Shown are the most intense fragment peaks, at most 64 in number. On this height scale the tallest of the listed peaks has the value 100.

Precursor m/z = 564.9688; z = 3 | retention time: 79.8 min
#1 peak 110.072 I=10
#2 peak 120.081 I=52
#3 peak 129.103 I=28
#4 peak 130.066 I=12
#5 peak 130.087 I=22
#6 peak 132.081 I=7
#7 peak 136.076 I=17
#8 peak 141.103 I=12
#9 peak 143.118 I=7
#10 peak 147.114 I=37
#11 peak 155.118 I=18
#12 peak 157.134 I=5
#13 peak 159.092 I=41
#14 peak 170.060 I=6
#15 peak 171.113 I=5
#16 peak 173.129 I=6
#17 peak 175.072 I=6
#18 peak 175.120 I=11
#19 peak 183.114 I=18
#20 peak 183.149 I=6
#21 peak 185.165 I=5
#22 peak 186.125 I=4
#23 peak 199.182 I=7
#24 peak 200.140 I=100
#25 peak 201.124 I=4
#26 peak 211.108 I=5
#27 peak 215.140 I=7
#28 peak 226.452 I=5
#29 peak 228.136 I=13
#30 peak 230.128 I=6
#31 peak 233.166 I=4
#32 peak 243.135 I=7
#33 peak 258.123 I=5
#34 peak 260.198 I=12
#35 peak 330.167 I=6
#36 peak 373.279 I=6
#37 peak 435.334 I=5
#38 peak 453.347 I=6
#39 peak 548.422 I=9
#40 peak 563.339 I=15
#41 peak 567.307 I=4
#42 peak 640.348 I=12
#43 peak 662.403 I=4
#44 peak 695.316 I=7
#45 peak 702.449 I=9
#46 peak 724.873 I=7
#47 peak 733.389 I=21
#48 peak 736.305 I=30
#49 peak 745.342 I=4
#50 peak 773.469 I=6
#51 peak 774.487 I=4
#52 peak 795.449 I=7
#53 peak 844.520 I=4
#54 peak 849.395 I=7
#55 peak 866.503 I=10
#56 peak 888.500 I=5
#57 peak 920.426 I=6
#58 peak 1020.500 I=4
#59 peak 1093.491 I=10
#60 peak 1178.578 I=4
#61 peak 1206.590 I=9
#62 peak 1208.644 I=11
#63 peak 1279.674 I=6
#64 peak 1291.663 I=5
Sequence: NIWANDLAASLELLK with a sodium ion in place of a proton (+21.982 Da) (unlocalised) (probable, 90%)
Ion assignments:
147.11 y1
260.20 y2
373.28 y3
702.45 y6
773.47 y7
844.52 y8
1208.64 y11
1279.67 y12
640.35 y12(2+)
733.39 y13(2+)
228.14 b2
736.31 b6
849.40 b7
920.43 b8
129.10 y1-18
130.09 y1-17
724.87 y13-17(2+)
211.11 b2-17
200.14 a2
173.13 internal SL-28
183.11 internal SL-18
201.12 internal SL
215.14 internal LE-28
230.13 internal WA-28
243.14 internal LE
258.12 internal WA
330.17 internal SLE
159.09 imm W

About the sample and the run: Enzyme used for proteolysis: trypsin. Fragmentation technique: HCD.